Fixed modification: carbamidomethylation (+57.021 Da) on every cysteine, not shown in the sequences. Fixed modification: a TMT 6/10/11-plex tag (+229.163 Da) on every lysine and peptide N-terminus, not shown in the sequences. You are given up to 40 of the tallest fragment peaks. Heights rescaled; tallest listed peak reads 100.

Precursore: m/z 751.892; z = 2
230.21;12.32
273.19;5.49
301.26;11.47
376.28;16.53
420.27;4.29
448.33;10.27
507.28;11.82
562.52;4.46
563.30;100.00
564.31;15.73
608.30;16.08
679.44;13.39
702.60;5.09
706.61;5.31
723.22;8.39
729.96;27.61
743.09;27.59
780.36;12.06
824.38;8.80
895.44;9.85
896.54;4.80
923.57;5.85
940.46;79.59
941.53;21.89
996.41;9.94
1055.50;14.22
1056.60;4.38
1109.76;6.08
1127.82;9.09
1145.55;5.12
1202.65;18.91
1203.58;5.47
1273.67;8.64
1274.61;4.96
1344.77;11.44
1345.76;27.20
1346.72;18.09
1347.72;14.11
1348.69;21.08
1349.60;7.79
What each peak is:
m/z 376.28: y1 +K
m/z 507.28: y2 +M
m/z 608.30: y3 +T
m/z 679.44: y4 +A
m/z 780.36: y5 +T
m/z 940.46: y6 +C
m/z 1055.50: y7 +D
m/z 1202.65: y8 +F
m/z 301.26: b1 +A
m/z 448.33: b2 +F
m/z 563.30: b3 +D
m/z 723.22: b4 +C
m/z 824.38: b5 +T
m/z 895.44: b6 +A
m/z 996.41: b7 +T
m/z 923.57: y6-NH3
m/z 273.19: a1
m/z 420.27: a2
m/z 743.09: precursor-H2O 2+
m/z 564.31: b3 isotope
m/z 896.54: b6 isotope
m/z 941.53: y6 isotope
m/z 1056.60: y7 isotope
m/z 1203.58: y8 isotope
Proposed sequence: AFDCTATMK
Estimated probability: 99%
Modifications: only the fixed ones
Calculated mass: 1501.7675 Da
Bonds covered: 8 of 8
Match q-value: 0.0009
Protein match: Pyruvate carboxylase, mitochondrial (PC, P11498)
Organism: Homo sapiens
Measured neutral mass: 1501.769 Da
Residues the ladder does not order: none

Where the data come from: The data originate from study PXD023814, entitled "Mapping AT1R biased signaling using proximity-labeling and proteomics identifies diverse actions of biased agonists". The sample analysed here came from Homo sapiens. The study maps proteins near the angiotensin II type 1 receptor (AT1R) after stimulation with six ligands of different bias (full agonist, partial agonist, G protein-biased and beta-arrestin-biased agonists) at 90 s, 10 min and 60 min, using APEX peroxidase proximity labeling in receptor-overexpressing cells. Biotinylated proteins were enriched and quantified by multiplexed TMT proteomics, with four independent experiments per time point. Experimental condition: material: cells (streptavidin-enriched proximity-labeled proteins); genotype: doxycycline-inducible AT1R-APEX overexpression; extract: biotin-streptavidin enrichment; method: TMT multiplexed labeling, Orbitrap. Protease used: trypsin. Fragmentation | CID. Fragment tolerance: 0.5 m/z.